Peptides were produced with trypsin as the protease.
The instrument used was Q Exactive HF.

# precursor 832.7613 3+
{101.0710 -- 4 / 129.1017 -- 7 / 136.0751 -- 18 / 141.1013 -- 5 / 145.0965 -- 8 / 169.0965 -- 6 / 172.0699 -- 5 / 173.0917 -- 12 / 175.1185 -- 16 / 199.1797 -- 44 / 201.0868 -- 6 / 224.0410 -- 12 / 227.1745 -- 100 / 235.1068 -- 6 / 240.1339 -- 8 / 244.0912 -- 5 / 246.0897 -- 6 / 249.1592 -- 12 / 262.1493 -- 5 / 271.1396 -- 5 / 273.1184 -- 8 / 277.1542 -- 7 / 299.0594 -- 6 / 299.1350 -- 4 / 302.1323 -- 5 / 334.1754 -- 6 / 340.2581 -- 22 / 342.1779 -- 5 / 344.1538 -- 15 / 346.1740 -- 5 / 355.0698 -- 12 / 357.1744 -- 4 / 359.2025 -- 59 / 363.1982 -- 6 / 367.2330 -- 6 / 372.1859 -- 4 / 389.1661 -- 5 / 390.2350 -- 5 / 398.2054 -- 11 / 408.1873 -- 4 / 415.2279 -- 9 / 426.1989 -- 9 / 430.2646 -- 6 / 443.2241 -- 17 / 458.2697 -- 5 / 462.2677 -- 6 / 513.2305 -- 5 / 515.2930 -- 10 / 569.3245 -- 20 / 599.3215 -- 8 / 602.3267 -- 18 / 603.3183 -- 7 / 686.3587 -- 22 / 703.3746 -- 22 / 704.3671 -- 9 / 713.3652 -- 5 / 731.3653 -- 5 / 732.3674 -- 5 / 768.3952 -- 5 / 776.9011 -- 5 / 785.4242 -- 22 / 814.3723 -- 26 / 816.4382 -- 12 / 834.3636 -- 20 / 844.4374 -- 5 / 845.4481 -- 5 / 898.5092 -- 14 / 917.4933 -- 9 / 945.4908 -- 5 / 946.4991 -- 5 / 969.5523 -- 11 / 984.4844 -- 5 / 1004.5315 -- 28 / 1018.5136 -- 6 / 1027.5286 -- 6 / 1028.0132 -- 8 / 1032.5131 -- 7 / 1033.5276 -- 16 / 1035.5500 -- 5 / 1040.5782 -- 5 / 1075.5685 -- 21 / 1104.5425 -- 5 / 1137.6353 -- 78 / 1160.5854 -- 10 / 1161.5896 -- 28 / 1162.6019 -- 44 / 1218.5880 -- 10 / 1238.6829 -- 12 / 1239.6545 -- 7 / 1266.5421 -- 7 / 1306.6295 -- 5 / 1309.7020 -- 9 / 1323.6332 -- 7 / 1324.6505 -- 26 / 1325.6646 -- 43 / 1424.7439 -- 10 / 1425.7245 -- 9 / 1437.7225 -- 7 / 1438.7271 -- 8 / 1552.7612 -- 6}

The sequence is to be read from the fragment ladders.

Precursor (3+) at m/z 832.7613: neutral mass 2495.262 Da.

y ions in order from the C-terminus, measured from water plus a proton (19.018):
y1 175.1185: +156.1007 = R
y2 262.1493: +87.0308 = S
y3 363.1982: +101.0489 = T
y4 462.2677: +99.0695 = V
y5 599.3215: +137.0538 = H
y6 686.3587: +87.0372 = S
y7 785.4242: +99.0655 = V
y8 898.5092: +113.0850 = L/I
y9 969.5523: +71.0431 = A
y10 1040.5782: +71.0259 = A
y11 1137.6353: +97.0571 = P
y12 1238.6829: +101.0476 = T
y13 1309.7020: +71.0191 = A
y14 1424.7439: +115.0419 = D
From the final y ion to the whole peptide (MH+): 1071.53 = a stretch that the mass alone does not identify

The b ladder begins at 1.007 (a proton) and is read from the N-terminus:
b2 173.0917: +172.0844 = possibly A + T
b4 344.1538: +171.0621 = possibly G + N
b5 443.2241: +99.0703 = V

The complement of y 1424.7439 lies 629.31 from b 443.2241: a stretch that the mass alone does not identify

So far the sequence reads (172.0844 Da)(171.0621 Da)V(629.31 Da)DATPAALVSHVTSR, with masses in place of the unread parts. Any L could be I.

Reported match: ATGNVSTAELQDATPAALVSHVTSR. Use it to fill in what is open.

172.0844 = AT (calculated 172.085)
171.0621 = GN (calculated 171.064)
629.31 = STAELQ (calculated 629.302)
Peptide mass: 2495.262 Da (calculated).

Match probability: 99%
Annotation: 175.12 is y1, 262.15 is y2, 363.20 is y3, 462.27 is y4, 599.32 is y5, 686.36 is y6, 785.42 is y7, 898.51 is y8, 969.55 is y9, 1040.58 is y10, 1137.64 is y11, 569.32 is y11++, 1238.68 is y12, 1309.70 is y13, 1424.74 is y14, 776.90 is y15++, 1027.53 is y20++, 1162.60 is y23++, 173.09 is b2, 344.15 is b4, 443.22 is b5, 1161.59 is b24++, 346.17 is y3-NH3, 768.40 is y7-NH3, 704.37 is y14-NH3++, 1018.51 is y20-H2O++, 426.20 is b5-NH3, 513.23 is b6-NH3, 814.37 is b9-NH3, 145.10 is a2, 415.23 is a5, 240.13 is PAA internal, 271.14 is GNV internal, 273.12 is TGN internal, 302.13 is TAE internal, 357.17 is LQD internal, 372.19 is TGNV internal, 389.17 is STAE internal, 101.07 is immonium Q